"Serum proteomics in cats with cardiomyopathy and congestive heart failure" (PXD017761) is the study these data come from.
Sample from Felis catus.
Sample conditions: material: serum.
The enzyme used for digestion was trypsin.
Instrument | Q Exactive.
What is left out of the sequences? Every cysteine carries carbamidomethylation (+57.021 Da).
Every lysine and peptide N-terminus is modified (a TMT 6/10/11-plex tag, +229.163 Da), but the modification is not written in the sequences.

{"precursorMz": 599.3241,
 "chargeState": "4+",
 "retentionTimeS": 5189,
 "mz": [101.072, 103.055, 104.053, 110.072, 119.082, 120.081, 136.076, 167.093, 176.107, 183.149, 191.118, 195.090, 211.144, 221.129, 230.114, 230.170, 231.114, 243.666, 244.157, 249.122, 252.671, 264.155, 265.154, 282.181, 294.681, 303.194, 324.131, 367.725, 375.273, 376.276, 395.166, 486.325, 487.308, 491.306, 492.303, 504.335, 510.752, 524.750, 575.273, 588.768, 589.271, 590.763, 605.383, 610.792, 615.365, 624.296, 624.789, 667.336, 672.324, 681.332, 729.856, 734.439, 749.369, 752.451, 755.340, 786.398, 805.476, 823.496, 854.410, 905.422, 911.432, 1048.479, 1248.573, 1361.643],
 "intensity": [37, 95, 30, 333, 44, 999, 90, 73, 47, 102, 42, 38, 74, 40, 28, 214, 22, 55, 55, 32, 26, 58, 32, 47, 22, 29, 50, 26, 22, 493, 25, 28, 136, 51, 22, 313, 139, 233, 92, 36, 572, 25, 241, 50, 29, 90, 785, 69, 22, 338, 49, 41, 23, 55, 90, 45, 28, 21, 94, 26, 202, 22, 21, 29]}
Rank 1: FSCMVGHEALPLAFTQK (confidence 0.99)
Chemical formula: C103[13C]8H174N24[15N]2O28S2
Theoretical neutral mass: 2393.2641 Da
Mass error: +1.3 ppm
Bonds covered: 14 of 16
Residues the ladder does not order: F1-C3
Fragment ions: 120.081 [imm F]; 624.789 [b9(2+)]; 589.271 [b8(2+)]; 376.276 [y1]; 681.332 [b10(2+)]; 110.072 [imm H]; 504.335 [y2]; 605.383 [y3]; 524.750 [b7(2+)]; 230.170 [whole tag]; 911.432 [b6]; 487.308 [y2-NH3]; 183.149 [int. LP-CO]; 854.410 [b5]; 624.296 [b3]; 755.340 [b4]; 211.144 [int. LP]; 244.157 [y2-NH3(2+)]; 752.451 [y4]; 324.131 [int. GHE]; 729.856 [b11(2+)]; 282.181 [int. ALP]; 786.398 [b12(2+)]; 734.439 [y4-H2O]; 221.129 [int. FT-CO]; 101.072 [imm Q]; 249.122 [int. FT]; 104.053 [imm M]; 1361.643 [b10]; 303.194 [y3(2+)]; 805.476 [y5-H2O]; 486.325 [y2-H2O]; 230.114 [int. TQ]; 252.671 [y2(2+)]; 367.725 [y4-H2O(2+)]; 395.166 [int. GHEA]; 294.681 [y3-NH3(2+)]; 672.324 [b10-H2O(2+)]; 231.114 [int. MV]; 1248.573 [b9]